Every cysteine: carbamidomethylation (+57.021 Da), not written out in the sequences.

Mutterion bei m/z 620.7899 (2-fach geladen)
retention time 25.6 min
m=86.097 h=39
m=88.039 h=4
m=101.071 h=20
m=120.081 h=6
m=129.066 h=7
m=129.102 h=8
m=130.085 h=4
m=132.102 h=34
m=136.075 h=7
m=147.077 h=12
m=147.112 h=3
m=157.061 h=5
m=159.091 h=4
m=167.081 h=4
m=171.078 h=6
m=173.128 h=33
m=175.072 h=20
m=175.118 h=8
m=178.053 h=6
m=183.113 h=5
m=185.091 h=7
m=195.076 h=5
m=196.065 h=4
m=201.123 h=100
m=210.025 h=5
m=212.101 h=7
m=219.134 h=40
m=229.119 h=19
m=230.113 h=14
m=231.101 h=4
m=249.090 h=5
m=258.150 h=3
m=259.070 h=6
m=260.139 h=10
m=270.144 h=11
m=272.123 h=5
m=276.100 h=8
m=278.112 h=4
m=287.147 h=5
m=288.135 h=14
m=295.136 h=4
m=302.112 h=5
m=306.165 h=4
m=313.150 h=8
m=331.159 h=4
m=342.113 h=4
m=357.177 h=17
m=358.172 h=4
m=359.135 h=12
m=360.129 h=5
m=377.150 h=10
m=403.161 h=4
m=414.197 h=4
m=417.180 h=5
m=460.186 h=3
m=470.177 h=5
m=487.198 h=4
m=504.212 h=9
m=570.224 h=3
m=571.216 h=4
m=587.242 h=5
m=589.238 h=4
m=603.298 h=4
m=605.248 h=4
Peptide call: DIQM(+15.99)TQTTSSL
Posterior probability: 0.99
Other possibilities: none
Modifications: oxidation on M4; Formula: C49H85N13O22S; Calculated monoisotopic mass: 1239.5653 Da; Error: -0.0 ppm; Matched intensity: 60%; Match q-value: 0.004; Order not shown by the fragments: D1-I2, T5-T8
Interpreted peaks: 132.102 = y1 +L, 219.134 = y2 +S, 306.165 = y3 +S, 229.119 = b2 +DI, 357.177 = b3 +Q, 504.212 = b4 +M(+15.99), 88.039 = a1, 201.123 = a2, 147.077 = int SS-CO, 157.061 = int SS-H2O, 175.072 = int SS, 212.101 = int TQ-H2O, 230.113 = int TQ, 249.090 = int M(+15.99)T, 276.100 = int QM(+15.99), 313.150 = int TQT-H2O, 331.159 = int TQT, 359.135 = int QM(+15.99)T-H2O, 377.150 = int QM(+15.99)T, 86.097 = immonium L/I, 101.071 = immonium Q

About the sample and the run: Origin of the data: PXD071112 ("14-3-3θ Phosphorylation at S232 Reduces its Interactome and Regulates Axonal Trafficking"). The sample was sourced from Mus musculus. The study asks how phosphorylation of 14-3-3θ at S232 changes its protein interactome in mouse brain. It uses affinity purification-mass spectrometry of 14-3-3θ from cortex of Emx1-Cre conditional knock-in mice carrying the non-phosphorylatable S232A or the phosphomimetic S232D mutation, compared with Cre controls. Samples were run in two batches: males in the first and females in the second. Sample conditions: material: cerebral cortex; genotype: Cre control; sex: male; time: 3 months of age; extract: anti-14-3-3θ immunoprecipitation. Cleaved with trypsin. Measured on LTQ Orbitrap Velos (HCD).